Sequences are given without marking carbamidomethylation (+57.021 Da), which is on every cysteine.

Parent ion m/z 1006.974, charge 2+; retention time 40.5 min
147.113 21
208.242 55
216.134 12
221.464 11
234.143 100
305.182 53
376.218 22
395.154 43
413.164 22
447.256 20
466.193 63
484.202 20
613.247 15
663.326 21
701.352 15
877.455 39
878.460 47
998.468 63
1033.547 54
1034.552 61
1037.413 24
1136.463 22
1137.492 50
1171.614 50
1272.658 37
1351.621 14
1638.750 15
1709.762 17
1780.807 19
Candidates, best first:
1) [Gln->pyro-Glu]-QAETAEETHGVTLTDAAASK - secure, 99%
Calculated monoisotopic mass: 2011.9334 Da
Fragment matches: 147.113 y1; 216.134 y2-H2O; 234.143 y2; 305.182 y3; 376.218 y4; 395.154 b4-H2O; 413.164 b4; 447.256 y5; 466.193 b5-H2O; 484.202 b5; 613.247 b6; 663.326 y7; 877.455 y9; 998.468 precursor-NH3++; 1033.547 y11; 1034.552 y11 isotope; 1037.413 b10; 1136.463 b11

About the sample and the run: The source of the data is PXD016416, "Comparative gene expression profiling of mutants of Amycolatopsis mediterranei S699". Species: Amycolatopsis mediterranei S699. The sample: material: cells. Digested with trypsin. The data come from Q Exactive.